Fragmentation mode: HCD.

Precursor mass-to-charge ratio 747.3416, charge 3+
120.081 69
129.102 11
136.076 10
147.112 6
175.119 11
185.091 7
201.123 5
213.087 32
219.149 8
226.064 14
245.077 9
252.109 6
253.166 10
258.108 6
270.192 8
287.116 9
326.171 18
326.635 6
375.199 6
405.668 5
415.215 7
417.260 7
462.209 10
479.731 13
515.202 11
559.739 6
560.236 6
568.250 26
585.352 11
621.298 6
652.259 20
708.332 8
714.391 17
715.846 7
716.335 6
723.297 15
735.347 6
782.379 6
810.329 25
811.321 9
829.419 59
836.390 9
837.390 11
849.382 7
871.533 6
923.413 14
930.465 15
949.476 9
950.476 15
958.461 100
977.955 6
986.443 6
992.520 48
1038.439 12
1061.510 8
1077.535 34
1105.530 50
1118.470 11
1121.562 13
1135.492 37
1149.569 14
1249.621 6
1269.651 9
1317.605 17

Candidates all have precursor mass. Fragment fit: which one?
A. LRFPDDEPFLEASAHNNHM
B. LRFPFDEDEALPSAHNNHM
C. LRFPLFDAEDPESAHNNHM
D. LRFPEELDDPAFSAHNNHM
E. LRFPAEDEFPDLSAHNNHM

(E)
Ion types: b and y; matched: 11 for A, 11 for B, 11 for C, 11 for D and 24 for E.

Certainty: confident, 99%
Fragment annotation:
120.081 → F immonium
185.091 → int(PD-28)
201.123 → int(LS)
213.087 → int(PD)
245.077 → int(ED)
252.109 → int(HN)
253.166 → b2-17
258.108 → y4^2
270.192 → b2
287.116 → y2
326.171 → int(PDL)
326.635 → y5^2
405.668 → y7^2
415.215 → b7^2
417.260 → b3
462.209 → y8^2
479.731 → b8^2
515.202 → y4
559.739 → y10-17^2
560.236 → y10-17^2+i
568.250 → y10^2
585.352 → b5
621.298 → int(PDLSAH)
652.259 → y5
714.391 → b6
715.846 → b12^2
723.297 → y6
810.329 → y7
829.419 → b7
923.413 → y8
930.465 → a8
958.461 → b8
1038.439 → y9
1077.535 → a9
1105.530 → b9
1118.470 → y10-17
1135.492 → y10
1317.605 → b11